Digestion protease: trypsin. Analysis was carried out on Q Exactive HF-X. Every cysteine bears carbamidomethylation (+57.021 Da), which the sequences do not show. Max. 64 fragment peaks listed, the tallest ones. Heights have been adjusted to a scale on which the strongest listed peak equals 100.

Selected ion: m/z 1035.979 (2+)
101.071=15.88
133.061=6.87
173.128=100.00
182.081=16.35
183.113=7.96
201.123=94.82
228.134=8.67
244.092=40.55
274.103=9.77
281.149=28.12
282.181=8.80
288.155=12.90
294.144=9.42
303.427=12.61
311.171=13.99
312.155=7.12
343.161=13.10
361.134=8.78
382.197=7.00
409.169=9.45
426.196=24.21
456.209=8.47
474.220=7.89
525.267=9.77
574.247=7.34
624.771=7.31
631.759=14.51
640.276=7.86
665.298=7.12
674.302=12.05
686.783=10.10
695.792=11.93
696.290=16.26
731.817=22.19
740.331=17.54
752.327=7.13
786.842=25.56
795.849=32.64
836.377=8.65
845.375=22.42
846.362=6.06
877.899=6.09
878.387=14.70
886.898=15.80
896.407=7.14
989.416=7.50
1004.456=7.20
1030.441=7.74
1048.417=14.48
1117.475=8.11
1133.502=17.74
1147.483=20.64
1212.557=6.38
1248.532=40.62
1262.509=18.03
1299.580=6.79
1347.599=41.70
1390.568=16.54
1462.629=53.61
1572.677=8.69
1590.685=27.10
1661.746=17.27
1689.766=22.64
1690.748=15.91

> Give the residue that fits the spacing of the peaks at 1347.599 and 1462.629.
The step is 115.030; aspartate (D) has residue mass 115.027 and matches it.

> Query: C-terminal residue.
Tyrosine, Y.

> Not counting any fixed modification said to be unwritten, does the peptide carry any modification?
No reportable modification.

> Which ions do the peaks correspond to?
182.08: y1 +Y
281.15: y2 +V
382.20: y3 +T
201.12: b2 +SI
288.16: b3 +S
474.22: b5 +GE
1004.46: b10
1133.50: b11 +E
1248.53: b12 +D
624.77: b12(2+)
1347.60: b13 +V
674.30: b13(2+)
1462.63: b14 +D
731.82: b14(2+)
1590.69: b15 +Q
795.85: b15(2+)
1689.77: b16 +V
845.38: b16(2+)
183.11: b2-18
456.21: b5-18
665.30: b13-18(2+)
1572.68: b15-18
786.84: b15-18(2+)
836.38: b16-18(2+)
886.90: b17-18(2+)
173.13: a2
228.13: internal QV
244.09: internal DQ
274.10: internal SGE
343.16: internal VDQ
361.13: internal SGES
101.07: immonium Q

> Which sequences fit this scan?
SISGESGERTEDVDQVTVY (almost certain)